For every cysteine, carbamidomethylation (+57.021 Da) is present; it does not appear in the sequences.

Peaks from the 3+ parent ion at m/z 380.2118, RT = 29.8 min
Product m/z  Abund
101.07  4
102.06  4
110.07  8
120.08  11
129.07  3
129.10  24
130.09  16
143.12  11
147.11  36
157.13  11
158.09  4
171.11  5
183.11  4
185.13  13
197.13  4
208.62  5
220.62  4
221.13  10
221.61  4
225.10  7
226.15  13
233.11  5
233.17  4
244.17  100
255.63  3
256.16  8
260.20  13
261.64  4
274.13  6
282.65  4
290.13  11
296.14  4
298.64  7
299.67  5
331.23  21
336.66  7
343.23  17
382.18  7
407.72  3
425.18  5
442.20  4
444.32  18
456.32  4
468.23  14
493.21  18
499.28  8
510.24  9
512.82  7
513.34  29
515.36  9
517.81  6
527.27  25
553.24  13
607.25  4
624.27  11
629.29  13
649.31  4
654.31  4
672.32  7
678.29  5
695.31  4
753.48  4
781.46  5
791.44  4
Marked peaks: {"y1 +K": 147.11, "y2 +L": 260.20, "y3 +A": 331.23, "y4 +I": 444.32, "y5 +A": 515.36, "b3 +ASH": 296.14, "b4 +E": 425.18, "b5 +Q": 553.24, "b7 +AA": 695.31, "y1-H2O": 129.10, "y1-NH3": 130.09, "b6-NH3": 607.25, "b7-NH3": 678.29, "internal-AAI": 256.16, "imm Q": 101.07, "imm E": 102.06, "imm H": 110.07}
Proposed peptide: ASHEQAAIALK
Conf.: very high
Chemical formula: C49H83N15O16
Theoretical neutral mass: 1137.6142 Da
Precursor mass error: -0.6 ppm
Bond coverage: 8 of 10
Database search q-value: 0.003
Protein match: Disks large homolog 4 (DLG4, P78352)
Protein positions: 370-380
Species: Homo sapiens
Observed mass: 1137.614 Da
Order not fixed by the main ion series: A1-H3

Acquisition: The sample analysed here came from Homo sapiens. The sample: material: brain; extract: sarkosyl-insoluble fraction; method: label-free LC-MS/MS, Q Exactive Plus. Cleavage enzyme: trypsin. These are HCD spectra.